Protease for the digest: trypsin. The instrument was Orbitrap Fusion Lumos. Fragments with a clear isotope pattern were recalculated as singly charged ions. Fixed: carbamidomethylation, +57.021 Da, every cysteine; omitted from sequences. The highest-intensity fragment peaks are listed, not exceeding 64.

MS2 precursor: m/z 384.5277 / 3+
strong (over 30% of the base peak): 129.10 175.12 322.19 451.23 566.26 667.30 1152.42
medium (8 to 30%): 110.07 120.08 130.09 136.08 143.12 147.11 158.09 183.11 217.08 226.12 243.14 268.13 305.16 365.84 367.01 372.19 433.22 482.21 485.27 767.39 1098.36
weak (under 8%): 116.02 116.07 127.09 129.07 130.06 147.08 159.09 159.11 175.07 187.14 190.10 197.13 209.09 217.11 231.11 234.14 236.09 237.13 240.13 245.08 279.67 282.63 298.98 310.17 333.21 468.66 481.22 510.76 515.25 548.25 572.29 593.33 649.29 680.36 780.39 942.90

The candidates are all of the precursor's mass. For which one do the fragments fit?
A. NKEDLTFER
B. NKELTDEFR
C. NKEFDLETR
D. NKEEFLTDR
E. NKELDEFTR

Answer: B
Number of matched b and y ions: 6 for A, 9 for B, 4 for C, 4 for D and 6 for E.

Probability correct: 98%
Explained peaks:
120.08	imm. F
158.09	y1-17
175.12	y1
217.08	int TD
217.11	y3-18^2
226.12	y3^2
243.14	b2
245.08	int DE
305.16	y2-17
322.19	y2
372.19	b3
433.22	y3-18
451.23	y3
485.27	b4
548.25	y4-18
566.26	y4
649.29	y5-18
780.39	y6